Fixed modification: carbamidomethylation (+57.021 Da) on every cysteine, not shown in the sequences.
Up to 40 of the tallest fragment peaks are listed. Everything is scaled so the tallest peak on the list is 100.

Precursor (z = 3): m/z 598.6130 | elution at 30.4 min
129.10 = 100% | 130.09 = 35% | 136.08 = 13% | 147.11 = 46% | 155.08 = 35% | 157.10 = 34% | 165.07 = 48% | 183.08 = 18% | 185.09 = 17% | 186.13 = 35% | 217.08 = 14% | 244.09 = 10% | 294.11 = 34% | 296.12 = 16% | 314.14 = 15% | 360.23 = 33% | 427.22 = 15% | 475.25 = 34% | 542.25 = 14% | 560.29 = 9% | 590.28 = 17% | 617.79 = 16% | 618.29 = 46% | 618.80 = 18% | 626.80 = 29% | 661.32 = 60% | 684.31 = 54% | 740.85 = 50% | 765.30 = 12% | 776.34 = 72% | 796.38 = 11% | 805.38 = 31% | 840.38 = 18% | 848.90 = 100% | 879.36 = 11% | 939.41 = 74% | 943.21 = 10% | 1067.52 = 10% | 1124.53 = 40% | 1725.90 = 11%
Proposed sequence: PSELDQGKYDADDNVK
Confidence: 99%
Modifications: none
Elemental formula: C75H116N20O31
Calculated monoisotopic mass: 1792.8115 Da
Matched intensity: 84%
Bond coverage: 14 of 15
Measured neutral mass: 1792.817 Da
Stretches of unproven order: N14-V15
Peaks accounted for: 129.10 [y(1)-H2O]; 130.09 [y(1)-NH3]; 136.08 [immonium Y]; 147.11 [y(1)]; 157.10 [a(2)]; 185.09 [b(2)]; 186.13 [int(GK)]; 217.08 [int(SE)]; 244.09 [int(DQ)]; 296.12 [b(3)-H2O]; 314.14 [b(3)]; 360.23 [y(3)]; 427.22 [b(4)]; 475.25 [y(4)]; 542.25 [b(5)]; 590.28 [y(5)]; 617.79 [y(11)-H2O++]; 618.29 [y(11)-NH3++]; 626.80 [y(11)++]; 661.32 [y(6)]; 684.31 [y(12)++]; 740.85 [y(13)++]; 776.34 [y(7)]; 796.38 [y(14)-H2O++]; 805.38 [y(14)++]; 840.38 [y(15)-NH3++]; 848.90 [y(15)++]; 939.41 [y(8)]; 1067.52 [y(9)]; 1124.53 [y(10)]

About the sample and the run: The biological source of the sample is Homo sapiens. Digestion protease: trypsin. Fragmentation technique: HCD.